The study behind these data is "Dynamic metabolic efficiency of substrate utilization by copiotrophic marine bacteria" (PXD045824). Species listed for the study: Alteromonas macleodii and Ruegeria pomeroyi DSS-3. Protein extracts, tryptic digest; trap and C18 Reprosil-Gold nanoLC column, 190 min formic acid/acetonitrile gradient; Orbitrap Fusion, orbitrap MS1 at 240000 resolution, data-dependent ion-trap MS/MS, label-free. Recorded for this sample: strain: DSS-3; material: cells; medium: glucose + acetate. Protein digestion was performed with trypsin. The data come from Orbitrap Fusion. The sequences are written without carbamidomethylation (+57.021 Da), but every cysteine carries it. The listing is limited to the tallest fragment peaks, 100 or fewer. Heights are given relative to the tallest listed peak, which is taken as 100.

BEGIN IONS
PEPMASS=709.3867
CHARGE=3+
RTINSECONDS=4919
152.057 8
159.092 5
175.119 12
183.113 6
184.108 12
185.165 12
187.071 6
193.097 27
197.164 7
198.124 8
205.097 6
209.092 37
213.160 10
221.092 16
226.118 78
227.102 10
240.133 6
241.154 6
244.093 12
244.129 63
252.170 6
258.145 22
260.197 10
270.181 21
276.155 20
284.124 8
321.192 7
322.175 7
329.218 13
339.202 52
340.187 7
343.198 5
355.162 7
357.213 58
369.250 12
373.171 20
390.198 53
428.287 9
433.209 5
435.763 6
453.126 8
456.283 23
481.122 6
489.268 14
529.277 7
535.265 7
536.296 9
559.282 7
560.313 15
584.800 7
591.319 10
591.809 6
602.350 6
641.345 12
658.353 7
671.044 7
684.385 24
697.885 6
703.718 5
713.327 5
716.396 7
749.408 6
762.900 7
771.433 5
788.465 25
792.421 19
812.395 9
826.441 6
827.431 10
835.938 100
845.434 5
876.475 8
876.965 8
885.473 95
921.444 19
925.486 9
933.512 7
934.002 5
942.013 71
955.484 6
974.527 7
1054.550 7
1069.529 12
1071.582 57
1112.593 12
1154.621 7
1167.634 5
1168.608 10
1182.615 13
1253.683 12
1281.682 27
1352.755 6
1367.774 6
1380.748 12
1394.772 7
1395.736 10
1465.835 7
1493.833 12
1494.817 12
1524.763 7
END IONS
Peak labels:
- 276.16: y2
- 390.20: y3
- 489.27: y4
- 602.35: y5
- 716.40: y6
- 845.43: y7
- 1112.59: y10
- 1367.77: y12
- 684.39: y12²⁺
- 792.42: y14²⁺
- 835.94: y15²⁺
- 885.47: y16²⁺
- 942.01: y17²⁺
- 671.04: y18³⁺
- 244.13: b2
- 357.21: b3
- 456.28: b4
- 762.90: b14²⁺
- 258.15: y2-H2O
- 373.17: y3-NH3
- 827.43: y7-H2O
- 876.48: y16-H2O²⁺
- 876.97: y16-NH3²⁺
- 226.12: b2-H2O
- 227.10: b2-NH3
- 339.20: b3-H2O
- 340.19: b3-NH3
- 329.22: a3
- 428.29: a4
- 185.17: LV-CO internal
- 213.16: LV internal
- 244.09: EN internal
Match: DKLVSSEVRPAVENLVNEK
Certainty: confident, 99%
Other contenders: none close
Mods: none; Backbone bonds with an ion: 13 of 18; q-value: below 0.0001; Observed mass: 2125.138 Da; Residues the ladder does not order: S6-E7, V8-R9, P10-V12, E18-K19